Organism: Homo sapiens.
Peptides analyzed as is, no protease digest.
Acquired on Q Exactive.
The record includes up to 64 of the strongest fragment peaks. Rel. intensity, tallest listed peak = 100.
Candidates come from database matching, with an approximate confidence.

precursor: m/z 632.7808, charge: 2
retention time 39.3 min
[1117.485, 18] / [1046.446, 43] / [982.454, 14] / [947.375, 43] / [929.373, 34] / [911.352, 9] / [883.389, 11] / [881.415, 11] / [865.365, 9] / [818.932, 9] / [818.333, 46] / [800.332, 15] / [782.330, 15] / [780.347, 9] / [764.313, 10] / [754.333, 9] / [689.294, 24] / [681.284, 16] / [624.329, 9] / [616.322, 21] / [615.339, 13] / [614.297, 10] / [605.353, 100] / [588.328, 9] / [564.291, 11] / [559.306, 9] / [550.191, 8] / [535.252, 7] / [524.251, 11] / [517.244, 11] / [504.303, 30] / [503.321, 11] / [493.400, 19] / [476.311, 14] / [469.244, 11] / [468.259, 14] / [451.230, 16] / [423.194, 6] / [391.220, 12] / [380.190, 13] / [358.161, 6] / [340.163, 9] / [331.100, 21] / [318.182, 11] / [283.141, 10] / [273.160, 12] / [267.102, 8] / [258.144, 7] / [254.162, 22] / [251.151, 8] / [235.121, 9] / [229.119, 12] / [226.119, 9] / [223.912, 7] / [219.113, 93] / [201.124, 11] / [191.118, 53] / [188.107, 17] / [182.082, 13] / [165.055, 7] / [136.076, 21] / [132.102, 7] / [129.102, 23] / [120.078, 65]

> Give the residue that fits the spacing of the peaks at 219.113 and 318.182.
The interval measures 99.069 and matches valine (V), residue mass 99.068.

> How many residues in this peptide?
Length: 11 residues.

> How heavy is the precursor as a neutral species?
M = (m/z − 1.00728) × 2 = 1263.547 Da.

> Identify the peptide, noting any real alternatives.
FAVEEGDHLTM(ox) (confidence 99%)

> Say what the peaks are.
mz,ion
191.118,a2+
201.124,internal VE-CO
219.113,b2+
229.119,internal VE
251.151,internal HL
267.102,y2+
318.182,b3+
358.161,internal VEE
517.244,y4+
689.294,y6+
754.333,y7-CH4SO+
800.332,y7-H2O+
818.333,y7+
929.373,y8-H2O+
947.375,y8+
982.454,y9-CH4SO+
1046.446,y9+
1117.485,y10+

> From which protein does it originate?
Probable ATP-dependent RNA helicase DHX35 (DHX35, Q9H5Z1), residues 538 to 548.

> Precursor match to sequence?
The calculated m/z equals 632.7794; accordingly, the error equals +2.3 ppm.

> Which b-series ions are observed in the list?
b2 and b3.